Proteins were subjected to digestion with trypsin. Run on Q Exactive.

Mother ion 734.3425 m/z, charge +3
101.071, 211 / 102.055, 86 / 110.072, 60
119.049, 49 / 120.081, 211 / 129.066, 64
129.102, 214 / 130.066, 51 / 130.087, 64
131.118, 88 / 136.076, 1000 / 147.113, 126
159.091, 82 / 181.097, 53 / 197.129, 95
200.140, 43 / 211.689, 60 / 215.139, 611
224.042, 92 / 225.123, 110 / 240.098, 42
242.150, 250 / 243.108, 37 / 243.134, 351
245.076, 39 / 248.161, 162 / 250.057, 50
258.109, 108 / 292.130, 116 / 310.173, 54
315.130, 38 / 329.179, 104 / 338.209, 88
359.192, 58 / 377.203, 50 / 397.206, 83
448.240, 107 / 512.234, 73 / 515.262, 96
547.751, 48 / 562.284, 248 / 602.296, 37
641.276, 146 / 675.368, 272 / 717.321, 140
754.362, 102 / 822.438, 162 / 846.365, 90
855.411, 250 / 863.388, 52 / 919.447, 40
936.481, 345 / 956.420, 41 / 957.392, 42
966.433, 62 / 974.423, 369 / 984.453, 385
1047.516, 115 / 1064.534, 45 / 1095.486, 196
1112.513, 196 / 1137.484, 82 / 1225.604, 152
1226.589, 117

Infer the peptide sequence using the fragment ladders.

The precursor, m/z 734.3425 with charge state 3+, has neutral mass 2200.006 Da.

y fragments, read from the C-terminus, starting with one water and one proton (19.018):
y1 147.113: +128.095 = K
y2 248.161: +101.048 = T
y3 377.203: +129.042 = E
y4 448.240: +71.037 = A
y5 562.284: +114.044 = N
y6 675.368: +113.084 = L/I
y7 822.438: +147.070 = F
y8 936.481: +114.043 = N
y9 1064.534: +128.053 = Q
From: last y ion; to: whole peptide (MH+); difference: 1136.48 = an unresolved gap

b series, read from the N-terminus, starting from a proton (1.007):
b2 200.140: +199.133 = a gap that could be A + K
b3 329.179: +129.039 = E
b4 515.262: +186.083 = W
b5 602.296: +87.034 = S
b6 717.321: +115.025 = D
b7 846.365: +129.044 = E
b8 974.423: +128.058 = Q
b9 1137.484: +163.061 = Y

Reading, N- to C-terminus: {199.133}EWSDEQYQNFLNAETK (unresolved stretches are given as masses). Leu and Ile weigh the same, so both are written L.

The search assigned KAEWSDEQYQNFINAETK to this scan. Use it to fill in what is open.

KA accounts for the 199.133 gap (calc. 199.132).
The whole peptide comes to 2200.007 Da, against 2200.006 measured.

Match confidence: 99%
Peak assignments: [(147.11, "y1+"), (248.16, "y2+"), (377.20, "y3+"), (448.24, "y4+"), (562.28, "y5+"), (675.37, "y6+"), (822.44, "y7+"), (936.48, "y8+"), (1064.53, "y9+"), (200.14, "b2+"), (329.18, "b3+"), (515.26, "b4+"), (602.30, "b5+"), (717.32, "b6+"), (846.37, "b7+"), (974.42, "b8+"), (1137.48, "b9+"), (129.10, "y1-H2O+"), (130.09, "y1-NH3+"), (359.19, "y3-H2O+"), (919.45, "y8-NH3+"), (1047.52, "y9-NH3+"), (956.42, "b8-H2O+"), (957.39, "b8-NH3+"), (240.10, "internal-EQ-H2O"), (243.11, "internal-QN"), (245.08, "internal-DE"), (258.11, "internal-EQ"), (292.13, "internal-QY"), (315.13, "internal-NAE"), (101.07, "immonium Q"), (102.06, "immonium E"), (120.08, "immonium F"), (136.08, "immonium Y"), (159.09, "immonium W")]